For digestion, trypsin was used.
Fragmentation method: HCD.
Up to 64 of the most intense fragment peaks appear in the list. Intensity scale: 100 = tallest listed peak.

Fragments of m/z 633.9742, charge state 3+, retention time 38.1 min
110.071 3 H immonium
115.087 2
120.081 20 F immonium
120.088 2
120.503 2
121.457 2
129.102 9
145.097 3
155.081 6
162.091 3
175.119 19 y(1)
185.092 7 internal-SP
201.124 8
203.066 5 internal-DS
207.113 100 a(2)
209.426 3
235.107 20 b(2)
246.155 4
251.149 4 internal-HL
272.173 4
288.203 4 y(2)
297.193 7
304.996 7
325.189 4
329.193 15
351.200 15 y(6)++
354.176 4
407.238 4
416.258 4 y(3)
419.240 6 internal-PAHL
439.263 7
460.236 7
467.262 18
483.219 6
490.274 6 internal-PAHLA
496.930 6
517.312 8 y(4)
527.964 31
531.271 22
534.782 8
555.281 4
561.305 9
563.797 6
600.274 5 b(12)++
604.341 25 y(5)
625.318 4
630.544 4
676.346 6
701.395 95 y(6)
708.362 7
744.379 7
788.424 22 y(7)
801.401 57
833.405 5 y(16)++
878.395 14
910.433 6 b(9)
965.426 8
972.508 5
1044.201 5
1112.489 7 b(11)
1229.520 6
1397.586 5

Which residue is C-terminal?
Arginine, written R.

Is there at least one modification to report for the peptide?
The answer is no.

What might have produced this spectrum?
1. SFPAHLAADSDSPSTQLR, 90%

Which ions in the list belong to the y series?
y1, y2, y3, y4, y5, y6, y7 and y16.

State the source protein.
Ribosomal protein S6 kinase delta-1 (RPS6KC1, Q96S38), residues 549 to 566.

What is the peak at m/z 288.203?
m/z 288.203, ion y(2), the last 2 residues (LR), charge 1+.